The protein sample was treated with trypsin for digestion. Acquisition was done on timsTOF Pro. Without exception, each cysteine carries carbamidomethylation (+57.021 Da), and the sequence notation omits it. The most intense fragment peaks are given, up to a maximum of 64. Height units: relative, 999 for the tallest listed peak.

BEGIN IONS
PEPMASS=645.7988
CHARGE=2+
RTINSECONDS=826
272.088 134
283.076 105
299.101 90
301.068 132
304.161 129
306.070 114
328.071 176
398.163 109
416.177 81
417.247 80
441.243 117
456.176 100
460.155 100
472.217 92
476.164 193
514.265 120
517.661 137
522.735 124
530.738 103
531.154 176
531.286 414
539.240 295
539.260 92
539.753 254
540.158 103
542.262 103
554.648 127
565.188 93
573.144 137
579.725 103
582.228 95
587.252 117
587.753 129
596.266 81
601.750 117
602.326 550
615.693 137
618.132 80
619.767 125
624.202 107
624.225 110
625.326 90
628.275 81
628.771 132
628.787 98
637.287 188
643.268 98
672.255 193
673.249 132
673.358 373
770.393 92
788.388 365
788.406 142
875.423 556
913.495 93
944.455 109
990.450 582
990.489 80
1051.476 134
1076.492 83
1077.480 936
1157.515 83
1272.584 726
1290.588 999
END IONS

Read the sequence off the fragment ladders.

Since the precursor at m/z 645.7988 has charge 2+, its neutral mass is 1289.583 Da.

y ions: C-terminus first, starting mass water plus a proton (19.018):
y2 304.161: +285.143 = possibly E + R, or V + W
y3 417.247: +113.086 = L/I
y4 531.286: +114.039 = N
y5 602.326: +71.040 = A
y6 673.358: +71.032 = A
y7 788.388: +115.030 = D
y8 875.423: +87.035 = S
y9 990.450: +115.027 = a gap consistent with D
y10 1077.480: +87.030 = S
Going from the last y ion to the whole peptide (MH+): 213.11 = possibly G + R, or N + V

So far the sequence reads <213.11>S<115.027>SDAANL<285.143>, with masses in place of the unread parts. Each L may be isoleucine.

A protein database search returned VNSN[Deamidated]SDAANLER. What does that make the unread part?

VN accounts for the 213.11 gap (calc. 213.111).
N[Deamidated] accounts for the 115.027 gap (calc. 115.027).
ER accounts for the 285.143 gap (calc. 285.144).
Calculated mass 1289.585 Da; observed 1289.583 Da.

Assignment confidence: 0.99
Ions assigned:
1290.588: p
1077.480: y10
990.450: y9
875.423: y8
602.326: y5
531.286: y4
673.358: y6
788.388: y7
539.240: y10²⁺
672.255: b7-NH3
637.287: p-NH3²⁺
304.161: y2
587.753: y11-NH3²⁺
514.265: y4-NH3
587.252: y11-H2O²⁺
398.163: b4-H2O
530.738: y10-NH3²⁺
416.177: b4
596.266: y11²⁺
417.247: y3